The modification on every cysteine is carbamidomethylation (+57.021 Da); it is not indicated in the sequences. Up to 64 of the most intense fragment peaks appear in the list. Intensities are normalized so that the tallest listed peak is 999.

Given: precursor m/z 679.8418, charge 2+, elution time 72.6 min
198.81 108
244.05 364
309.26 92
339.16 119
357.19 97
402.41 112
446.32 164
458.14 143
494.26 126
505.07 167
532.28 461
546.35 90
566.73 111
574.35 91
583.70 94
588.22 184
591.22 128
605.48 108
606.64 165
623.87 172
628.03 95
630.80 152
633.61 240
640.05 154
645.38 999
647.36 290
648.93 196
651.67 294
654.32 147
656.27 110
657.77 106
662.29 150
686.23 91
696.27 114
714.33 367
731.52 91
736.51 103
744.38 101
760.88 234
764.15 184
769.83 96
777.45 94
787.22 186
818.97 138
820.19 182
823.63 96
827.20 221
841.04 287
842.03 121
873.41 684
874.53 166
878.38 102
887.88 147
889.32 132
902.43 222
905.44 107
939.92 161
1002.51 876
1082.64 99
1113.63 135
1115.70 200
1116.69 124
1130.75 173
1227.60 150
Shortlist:
* DGAIEDIIT(+27.99)DLR, probability 35%
Measured neutral mass: 1357.669 Da
Fragment ions: [(244.05, "b3+"), (339.16, "b4-H2O+"), (357.19, "b4+"), (458.14, "a5+"), (532.28, "y4+"), (645.38, "y5+"), (696.27, "b7-H2O+"), (714.33, "b7+"), (873.41, "y7+"), (874.53, "y7+ isotope"), (1002.51, "y8+"), (1115.70, "y9+"), (1116.69, "y9+ isotope")]

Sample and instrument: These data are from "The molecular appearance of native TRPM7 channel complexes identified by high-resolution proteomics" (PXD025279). Affinity purification with several anti-TRPM7 antibodies and label-free quantitative MS identified proteins that co-purify with native TRPM7 channels from rodent brain and HEK293 cells. Target-unrelated control antibodies and TRPM7 knockout cells served as negative controls. The proteins had been digested by trypsin. Instrument used: LTQ Orbitrap Elite. MS2 resolution: low (0.5 m/z tolerance).